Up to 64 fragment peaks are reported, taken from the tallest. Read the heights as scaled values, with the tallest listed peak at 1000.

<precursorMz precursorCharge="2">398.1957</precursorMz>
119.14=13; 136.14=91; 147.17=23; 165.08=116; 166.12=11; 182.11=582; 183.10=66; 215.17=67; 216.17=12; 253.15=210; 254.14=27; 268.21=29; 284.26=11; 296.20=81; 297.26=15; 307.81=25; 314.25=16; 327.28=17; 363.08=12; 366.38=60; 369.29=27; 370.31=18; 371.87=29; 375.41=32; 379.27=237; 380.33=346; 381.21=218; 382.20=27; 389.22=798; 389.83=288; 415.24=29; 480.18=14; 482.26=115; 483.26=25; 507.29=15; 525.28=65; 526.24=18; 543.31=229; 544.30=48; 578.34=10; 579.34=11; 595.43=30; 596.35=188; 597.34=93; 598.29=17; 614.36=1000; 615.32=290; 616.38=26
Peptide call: EALTQAY
Estimated confidence: very high
Modifications: none; Elemental formula: C35H54N8O13; Calculated monoisotopic mass: 794.3810 Da; Intensity explained: 72%; Cleavages seen: 5 of 6; Source protein: CUGBP Elav-like family member 1 (CELF1, Q92879); Protein positions: 357-363; Protein's organism: Homo sapiens; Precursor neutral mass: 794.377 Da; Peptide ends: one end was not made by the enzyme; Residues the ladder does not order: E1-A2
Peak identities:
182.11,y1
253.15,y2
381.21,y3
482.26,y4
595.43,y5
415.24,b4
543.31,b5
614.36,b6
165.08,y1-17
296.20,b3-18
525.28,b5-18
596.35,b6-18
389.22,prec-18^2
136.14,imm. Y
382.20,y3 13C
483.26,y4 13C
544.30,b5 13C
615.32,b6 13C

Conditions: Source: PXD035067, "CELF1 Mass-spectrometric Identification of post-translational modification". The analysed material came from Homo sapiens. Sample details: strain: MCF-10A; material: cells, GFP-CELF1 immunoprecipitate gel band; genotype: overexpression of GFP-tagged wild-type CELF1; extract: chymotrypsin digest. The protease here was chymotrypsin. Acquisition details: instrument Orbitrap Fusion Lumos, fragmentation CID. Fragment m/z values are accurate only to about 0.5.